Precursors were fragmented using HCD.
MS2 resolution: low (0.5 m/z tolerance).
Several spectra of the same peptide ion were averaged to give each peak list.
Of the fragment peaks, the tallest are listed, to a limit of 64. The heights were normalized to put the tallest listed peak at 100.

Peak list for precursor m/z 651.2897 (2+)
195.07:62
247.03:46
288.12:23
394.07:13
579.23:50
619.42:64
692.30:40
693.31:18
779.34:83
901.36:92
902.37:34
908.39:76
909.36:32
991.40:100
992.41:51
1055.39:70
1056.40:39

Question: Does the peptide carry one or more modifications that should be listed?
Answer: Yes, it has oxidation on M2, oxidation on M3 and carbamidomethylation on C8.

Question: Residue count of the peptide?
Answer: 10 residues long.

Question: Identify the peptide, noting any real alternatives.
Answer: VM[Oxidation]M[Oxidation]ESLMC[Carbamidomethyl]LR
Conf.: confident

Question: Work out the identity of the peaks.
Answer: 247.03 -> b2; 288.12 -> y2; 394.07 -> b3; 579.23 -> y4; 692.30 -> y5; 693.31 -> y5 M+1; 779.34 -> y6; 908.39 -> y7; 909.36 -> y7 M+1; 1055.39 -> y8; 1056.40 -> y8 M+1

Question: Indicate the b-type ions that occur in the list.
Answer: b2 and b3.